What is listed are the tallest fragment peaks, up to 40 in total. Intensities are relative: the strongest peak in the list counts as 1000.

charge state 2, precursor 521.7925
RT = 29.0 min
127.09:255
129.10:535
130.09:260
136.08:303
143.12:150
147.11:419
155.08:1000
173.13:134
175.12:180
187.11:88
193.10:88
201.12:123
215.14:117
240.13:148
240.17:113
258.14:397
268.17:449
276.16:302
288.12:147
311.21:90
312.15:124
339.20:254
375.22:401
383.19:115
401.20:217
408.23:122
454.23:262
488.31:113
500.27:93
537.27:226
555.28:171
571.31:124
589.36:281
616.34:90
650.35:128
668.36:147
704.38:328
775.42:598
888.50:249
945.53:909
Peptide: PGLADTIVEK
Est. probability: 99%
Chemical formula: C46H79N11O16 | Calculated monoisotopic mass: 1041.5706 Da | Matched intensity: 82% | Taxon: Homo sapiens | Observed mass: 1041.570 Da
Peak labels:
127.09 a2
129.10 y1-H2O
130.09 y1-NH3
147.11 y1
155.08 b2
215.14 internal TI
240.17 a3
258.14 y2-H2O
268.17 b3
276.16 y2
288.12 internal ADT
311.21 a4
339.20 b4
375.22 y3
401.20 internal LADT
454.23 b5
488.31 y4
537.27 b6-H2O
555.28 b6
589.36 y5
650.35 b7-H2O
668.36 b7
704.38 y6
775.42 y7
888.50 y8
945.53 y9

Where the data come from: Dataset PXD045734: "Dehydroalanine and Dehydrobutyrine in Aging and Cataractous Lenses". Biological source: Homo sapiens. Experimental condition: material: lens fiber cells; extract: urea-insoluble fraction. The enzyme used for digestion was trypsin. Spectra were recorded on Q Exactive using HCD fragmentation.